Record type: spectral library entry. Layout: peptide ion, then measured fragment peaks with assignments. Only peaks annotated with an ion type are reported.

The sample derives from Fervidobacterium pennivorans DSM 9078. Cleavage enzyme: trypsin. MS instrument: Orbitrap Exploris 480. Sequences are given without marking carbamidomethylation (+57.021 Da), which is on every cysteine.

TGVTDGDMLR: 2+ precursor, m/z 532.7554
141.07	13 = b2-H2O
159.08	53 = b2
175.12	100 = y1
240.13	30 = b3-H2O
258.14	50 = b3
419.24	16 = y3
591.29	33 = y5
706.32	33 = y6
807.37	85 = y7
Posterior probability: 99%

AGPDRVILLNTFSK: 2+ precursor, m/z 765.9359
120.08	81 = Imm-F
129.10	70 = y1-H2O
130.09	30 = y1-NH3
147.11	63 = y1
185.16	9 = internal VI-CO
198.09	11 = internal NT-H2O
213.16	6 = internal VI
216.10	13 = internal NT
216.13	25 = y2-H2O
227.17	5 = internal IL
228.13	6 = internal LN
234.14	100 = y2
311.17	6 = internal LNT-H2O
329.18	5 = internal LNT
381.21	36 = y3
411.74	12 = b8²⁺
468.29	8 = b9²⁺
482.26	25 = y4
497.25	8 = b5
525.31	15 = b10²⁺
566.83	17 = b11-H2O²⁺
575.83	19 = b11²⁺
579.28	7 = b6-NH3
595.87	16 = y10²⁺
681.41	9 = a7
701.90	5 = y12²⁺
709.39	51 = b7
756.93	28 = p-H2O²⁺
757.43	41 = p-NH3²⁺
794.49	9 = a8
805.45	6 = b8-NH3
822.48	73 = b8
907.58	14 = a9
935.57	82 = b9
1021.61	6 = a10
1034.62	8 = y9
1049.61	51 = b10
1122.66	25 = a11
1132.65	20 = b11-H2O
1150.66	45 = b11
1269.73	34 = a12
1297.73	42 = b12
1356.77	7 = a13
1366.74	6 = b13-H2O
1384.76	20 = b13
Posterior probability: 95%

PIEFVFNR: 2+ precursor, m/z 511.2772
120.08	7 = Imm-F
158.09	2 = y1-NH3
175.12	11 = y1
183.15	100 = a2
211.14	24 = b2
215.14	2 = internal IE-CO
219.15	2 = internal FV-CO
243.13	4 = internal IE
247.14	2 = internal FV
249.12	2 = internal EF-CO
262.12	2 = internal FN
272.14	6 = y2-NH3
277.12	4 = internal EF
289.16	3 = y2
340.19	10 = b3
358.17	2 = internal EFV-H2O
376.19	3 = internal EFV
390.20	2 = internal IEF
419.20	6 = y3-NH3
436.23	10 = y3
487.26	2 = b4
518.27	1 = y4-NH3
535.30	13 = y4
665.34	2 = y5-NH3
682.37	35 = y5
793.40	8 = y6-H2O
811.41	89 = y6
907.47	2 = y7-NH3
924.49	35 = y7
Posterior probability: 99%